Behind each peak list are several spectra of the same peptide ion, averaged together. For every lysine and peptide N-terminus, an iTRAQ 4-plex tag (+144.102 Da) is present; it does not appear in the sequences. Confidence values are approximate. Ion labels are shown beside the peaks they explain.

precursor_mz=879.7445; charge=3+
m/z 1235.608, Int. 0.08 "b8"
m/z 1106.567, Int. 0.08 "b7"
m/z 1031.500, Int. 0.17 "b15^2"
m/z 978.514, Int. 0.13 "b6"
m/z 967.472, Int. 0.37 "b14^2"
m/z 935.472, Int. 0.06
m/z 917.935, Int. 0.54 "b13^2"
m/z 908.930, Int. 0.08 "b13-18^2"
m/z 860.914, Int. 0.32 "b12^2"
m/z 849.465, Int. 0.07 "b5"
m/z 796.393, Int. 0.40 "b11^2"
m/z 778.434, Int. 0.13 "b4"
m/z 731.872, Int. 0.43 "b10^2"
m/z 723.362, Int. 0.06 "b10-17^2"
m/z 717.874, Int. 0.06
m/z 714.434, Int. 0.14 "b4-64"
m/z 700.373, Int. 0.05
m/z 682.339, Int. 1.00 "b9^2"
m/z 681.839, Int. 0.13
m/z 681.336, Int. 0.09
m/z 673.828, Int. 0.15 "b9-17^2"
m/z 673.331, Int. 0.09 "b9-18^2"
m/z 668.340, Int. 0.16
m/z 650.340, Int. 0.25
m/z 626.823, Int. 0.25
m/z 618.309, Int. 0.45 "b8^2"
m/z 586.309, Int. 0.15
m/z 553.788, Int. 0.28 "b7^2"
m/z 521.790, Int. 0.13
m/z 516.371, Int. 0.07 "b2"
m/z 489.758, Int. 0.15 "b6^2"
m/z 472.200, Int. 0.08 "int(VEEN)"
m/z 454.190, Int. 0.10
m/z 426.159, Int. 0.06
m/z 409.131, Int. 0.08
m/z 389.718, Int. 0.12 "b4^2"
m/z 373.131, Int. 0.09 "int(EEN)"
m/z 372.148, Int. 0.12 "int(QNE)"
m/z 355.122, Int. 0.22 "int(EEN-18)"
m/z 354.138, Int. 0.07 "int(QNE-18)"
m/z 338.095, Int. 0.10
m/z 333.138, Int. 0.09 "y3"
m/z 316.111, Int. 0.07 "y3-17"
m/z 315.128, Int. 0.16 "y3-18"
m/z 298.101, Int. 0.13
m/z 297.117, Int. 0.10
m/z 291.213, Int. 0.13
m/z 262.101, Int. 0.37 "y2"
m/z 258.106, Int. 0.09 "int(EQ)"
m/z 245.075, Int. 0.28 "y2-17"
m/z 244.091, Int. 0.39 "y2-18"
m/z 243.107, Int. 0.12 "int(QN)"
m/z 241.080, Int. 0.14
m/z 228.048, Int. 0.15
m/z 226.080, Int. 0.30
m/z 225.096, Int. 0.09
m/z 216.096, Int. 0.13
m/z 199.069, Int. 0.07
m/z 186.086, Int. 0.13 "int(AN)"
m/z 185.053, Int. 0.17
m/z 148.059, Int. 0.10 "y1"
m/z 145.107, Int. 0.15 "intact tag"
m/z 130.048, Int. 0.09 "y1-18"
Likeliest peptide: VKM(ox)DAEQEQVEENVQNEANE - 99%
Intensity explained: 72%

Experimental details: organism=Plasmodium falciparum. Dissociation method: HCD.